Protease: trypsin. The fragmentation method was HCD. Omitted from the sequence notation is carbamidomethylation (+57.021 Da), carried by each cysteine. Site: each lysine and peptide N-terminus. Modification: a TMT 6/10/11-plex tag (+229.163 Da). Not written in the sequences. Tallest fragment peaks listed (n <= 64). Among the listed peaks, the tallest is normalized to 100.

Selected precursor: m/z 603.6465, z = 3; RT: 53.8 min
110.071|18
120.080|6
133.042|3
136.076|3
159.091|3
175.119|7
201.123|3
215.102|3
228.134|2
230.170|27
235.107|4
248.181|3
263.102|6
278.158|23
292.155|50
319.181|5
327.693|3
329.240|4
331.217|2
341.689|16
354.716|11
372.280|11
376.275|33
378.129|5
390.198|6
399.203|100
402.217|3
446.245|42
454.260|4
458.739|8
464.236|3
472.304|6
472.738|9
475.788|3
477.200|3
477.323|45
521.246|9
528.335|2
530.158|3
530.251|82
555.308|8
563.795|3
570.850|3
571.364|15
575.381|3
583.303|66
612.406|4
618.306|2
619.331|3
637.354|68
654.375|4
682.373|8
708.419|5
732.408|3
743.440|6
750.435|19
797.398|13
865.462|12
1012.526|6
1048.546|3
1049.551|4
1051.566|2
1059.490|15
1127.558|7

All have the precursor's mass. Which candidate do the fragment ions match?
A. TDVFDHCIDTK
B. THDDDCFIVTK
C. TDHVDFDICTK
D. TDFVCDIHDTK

Answer: C

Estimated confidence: 99%
Peak labels:
b5++: 399.20
b7++: 530.25
y3: 637.35
b3: 583.30
b3++: 292.16
y2: 477.32
b2: 446.25
y1: 376.28
intact tag: 230.17
y4: 750.44
Imm-H: 110.07
b4++: 341.69
b7: 1059.49
b5: 797.40
y5: 865.46
b7-H2O++: 521.25
b6++: 472.74
a3: 555.31
b4: 682.37
y7: 1127.56
y6: 1012.53
internal DF: 263.10
Imm-F: 120.08
b5-H2O++: 390.20
internal DFD: 378.13
y3++: 319.18
internal DF-CO: 235.11
a4: 654.38
Imm-C(cam): 133.04
internal VD: 215.10
internal VDFD: 477.20
b1: 331.22